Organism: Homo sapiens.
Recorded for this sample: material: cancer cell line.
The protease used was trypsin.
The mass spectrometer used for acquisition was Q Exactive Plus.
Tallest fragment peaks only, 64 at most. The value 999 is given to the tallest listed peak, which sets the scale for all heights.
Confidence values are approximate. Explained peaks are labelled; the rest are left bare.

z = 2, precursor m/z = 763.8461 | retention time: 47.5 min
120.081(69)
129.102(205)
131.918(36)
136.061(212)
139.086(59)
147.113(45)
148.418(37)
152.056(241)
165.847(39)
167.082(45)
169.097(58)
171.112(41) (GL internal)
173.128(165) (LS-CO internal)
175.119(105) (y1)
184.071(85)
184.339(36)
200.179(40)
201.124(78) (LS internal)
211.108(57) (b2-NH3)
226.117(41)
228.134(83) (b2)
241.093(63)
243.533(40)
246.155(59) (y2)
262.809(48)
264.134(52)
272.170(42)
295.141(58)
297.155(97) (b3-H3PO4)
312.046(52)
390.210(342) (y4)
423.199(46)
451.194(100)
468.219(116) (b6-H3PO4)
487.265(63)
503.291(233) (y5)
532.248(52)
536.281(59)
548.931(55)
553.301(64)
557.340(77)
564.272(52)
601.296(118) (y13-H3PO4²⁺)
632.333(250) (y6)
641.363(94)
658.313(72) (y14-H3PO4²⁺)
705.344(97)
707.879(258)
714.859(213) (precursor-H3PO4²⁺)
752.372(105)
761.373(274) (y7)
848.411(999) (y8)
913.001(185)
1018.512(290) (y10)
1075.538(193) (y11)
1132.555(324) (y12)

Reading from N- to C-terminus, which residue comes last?
Arginine, symbol R.

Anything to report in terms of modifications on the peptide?
Yes, it has phosphorylation on S3.

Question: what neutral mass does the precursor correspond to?
1525.678 Da. Working: subtract the proton mass 1.00728 from the m/z, then multiply by 2.

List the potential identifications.
  LNS(ph)GGGLSEELGSAR (prob. 99%)

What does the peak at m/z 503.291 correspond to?
The ion at m/z 503.291 is y5, corresponding to the last 5 residues (LGSAR), charge 1+.

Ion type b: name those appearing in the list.
b2.

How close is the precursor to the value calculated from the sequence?
Calc. m/z 763.8460, error +0.2 ppm.